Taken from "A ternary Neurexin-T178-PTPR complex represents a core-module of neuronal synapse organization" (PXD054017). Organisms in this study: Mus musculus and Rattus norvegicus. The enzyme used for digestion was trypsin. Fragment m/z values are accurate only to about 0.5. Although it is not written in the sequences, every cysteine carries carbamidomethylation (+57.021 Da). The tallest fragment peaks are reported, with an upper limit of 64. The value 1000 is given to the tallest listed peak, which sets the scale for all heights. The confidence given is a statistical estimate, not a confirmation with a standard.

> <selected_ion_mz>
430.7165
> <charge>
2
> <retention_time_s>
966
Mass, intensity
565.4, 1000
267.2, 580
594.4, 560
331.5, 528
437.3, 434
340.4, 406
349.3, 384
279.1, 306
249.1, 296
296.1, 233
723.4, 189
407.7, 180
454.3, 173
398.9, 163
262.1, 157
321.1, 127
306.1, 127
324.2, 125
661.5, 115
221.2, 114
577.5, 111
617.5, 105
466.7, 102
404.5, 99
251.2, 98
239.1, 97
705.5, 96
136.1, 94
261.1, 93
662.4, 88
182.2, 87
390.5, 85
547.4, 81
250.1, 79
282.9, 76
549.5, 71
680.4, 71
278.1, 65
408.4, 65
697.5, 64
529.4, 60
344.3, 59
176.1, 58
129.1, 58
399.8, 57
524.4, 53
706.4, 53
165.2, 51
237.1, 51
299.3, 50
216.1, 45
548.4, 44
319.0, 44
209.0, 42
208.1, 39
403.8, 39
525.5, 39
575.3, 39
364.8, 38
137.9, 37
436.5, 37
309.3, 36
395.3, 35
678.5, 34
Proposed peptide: HEGLKNY, 0.99
Mods: none | Precursor error: -0.4 ppm | Explained intensity: 54% | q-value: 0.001 | Termini: one end was not made by the enzyme
Annotated peaks: 182.2 y_1 +Y; 594.4 y_5; 723.4 y_6 +E; 267.2 b_2 +HE; 324.2 b_3 +G; 437.3 b_4 +L; 565.4 b_5 +K; 340.4 b_6^2 +N; 278.1 y_2-H2O; 279.1 y_2-NH3; 705.5 y_6-H2O; 249.1 b_2-H2O; 306.1 b_3-H2O; 547.4 b_5-H2O; 661.5 b_6-H2O; 239.1 a_2; 296.1 y_2 or a_3; 136.1 immonium Y